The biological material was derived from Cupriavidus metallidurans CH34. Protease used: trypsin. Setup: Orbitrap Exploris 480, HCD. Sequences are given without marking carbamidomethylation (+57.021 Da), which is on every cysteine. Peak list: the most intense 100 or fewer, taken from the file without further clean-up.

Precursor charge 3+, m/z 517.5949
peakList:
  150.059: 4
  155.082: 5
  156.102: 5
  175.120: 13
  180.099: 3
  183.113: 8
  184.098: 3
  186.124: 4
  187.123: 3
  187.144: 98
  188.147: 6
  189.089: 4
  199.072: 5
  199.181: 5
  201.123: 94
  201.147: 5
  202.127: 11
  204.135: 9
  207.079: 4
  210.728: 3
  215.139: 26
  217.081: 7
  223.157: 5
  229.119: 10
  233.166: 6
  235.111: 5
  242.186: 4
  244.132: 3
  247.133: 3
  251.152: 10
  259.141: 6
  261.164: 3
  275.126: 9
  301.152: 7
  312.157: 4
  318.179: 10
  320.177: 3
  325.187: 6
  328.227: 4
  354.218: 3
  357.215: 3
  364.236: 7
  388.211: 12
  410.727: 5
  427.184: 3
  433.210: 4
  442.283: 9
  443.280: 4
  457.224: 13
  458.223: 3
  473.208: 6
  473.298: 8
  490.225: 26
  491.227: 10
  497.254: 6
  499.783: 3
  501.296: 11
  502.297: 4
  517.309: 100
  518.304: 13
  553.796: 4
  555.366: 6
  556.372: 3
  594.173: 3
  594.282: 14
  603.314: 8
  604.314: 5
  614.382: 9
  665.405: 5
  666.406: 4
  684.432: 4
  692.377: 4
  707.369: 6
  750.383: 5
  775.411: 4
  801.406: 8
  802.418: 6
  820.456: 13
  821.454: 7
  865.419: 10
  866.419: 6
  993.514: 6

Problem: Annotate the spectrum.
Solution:
- 204.135: y(2)
- 318.179: y(3)
- 433.210: y(4)
- 490.225: y(5)
- 603.314: y(6)
- 750.383: y(7)
- 865.419: y(8)
- 993.514: y(9)
- 497.254: y(9)^2
- 553.796: y(10)^2
- 229.119: b(2)
- 801.406: b(7)
- 186.124: y(2)-H2O
- 301.152: y(3)-NH3
- 473.208: y(5)-NH3
- 427.184: b(4)-H2O
- 201.123: a(2)
- 357.215: internal-LKD
- 202.127: a(2) 13C
- 491.227: y(5) 13C
- 604.314: y(6) 13C
- 866.419: y(8) 13C

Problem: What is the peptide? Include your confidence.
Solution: DLDTLKDFIGDNGK
Probability: 0.99
Could also be: n/a

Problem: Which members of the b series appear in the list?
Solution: b2 and b7.

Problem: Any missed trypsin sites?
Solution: Number missed: 1, directly after K6.

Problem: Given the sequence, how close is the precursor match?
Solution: m/z (calc) = 517.5947; error = +0.3 ppm.

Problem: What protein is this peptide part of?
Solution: Small ribosomal subunit protein bS18 (rpsR, Q1LLX0), residues 41 to 54.